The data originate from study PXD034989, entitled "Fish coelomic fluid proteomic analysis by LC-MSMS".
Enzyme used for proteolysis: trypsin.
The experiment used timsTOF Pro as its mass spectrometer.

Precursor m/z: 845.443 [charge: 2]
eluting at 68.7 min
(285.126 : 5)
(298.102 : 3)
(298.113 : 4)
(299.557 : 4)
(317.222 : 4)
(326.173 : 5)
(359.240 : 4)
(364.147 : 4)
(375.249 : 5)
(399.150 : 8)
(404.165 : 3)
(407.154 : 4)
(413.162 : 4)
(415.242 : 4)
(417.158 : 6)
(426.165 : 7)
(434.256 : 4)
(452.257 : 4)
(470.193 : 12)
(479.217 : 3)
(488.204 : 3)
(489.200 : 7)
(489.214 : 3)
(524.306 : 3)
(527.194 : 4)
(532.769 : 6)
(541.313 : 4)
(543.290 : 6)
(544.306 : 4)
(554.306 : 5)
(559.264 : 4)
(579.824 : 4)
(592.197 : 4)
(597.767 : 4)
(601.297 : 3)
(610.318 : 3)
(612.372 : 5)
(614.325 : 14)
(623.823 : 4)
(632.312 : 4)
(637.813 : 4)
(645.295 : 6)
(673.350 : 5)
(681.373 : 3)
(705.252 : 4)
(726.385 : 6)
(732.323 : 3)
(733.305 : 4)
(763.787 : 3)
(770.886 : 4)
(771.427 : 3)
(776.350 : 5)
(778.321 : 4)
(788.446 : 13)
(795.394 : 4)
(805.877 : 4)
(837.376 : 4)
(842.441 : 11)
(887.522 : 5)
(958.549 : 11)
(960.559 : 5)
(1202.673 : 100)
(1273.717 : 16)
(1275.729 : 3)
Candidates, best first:
* EADTAPFAVQAEVTLK [0.90]
Calculated monoisotopic mass: 1688.8621 Da
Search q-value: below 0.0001
Protein match: carbonyl reductase (NADPH) (cbr1, A0A8C9YDL9)
Residues: 95-110
Neutral mass: 1688.871 Da
Fragment assignments: 298.10: b3-18 | 399.15: b4-18 | 417.16: b4 | 470.19: b5-18 | 488.20: b5 | 543.29: int(PFAVQ) | 544.31: y10-18^2 | 614.33: int(PFAVQA) | 732.32: b7 | 771.43: y7-17 | 788.45: y7 | 887.52: y8 | 958.55: y9 | 1202.67: y11 | 1273.72: y12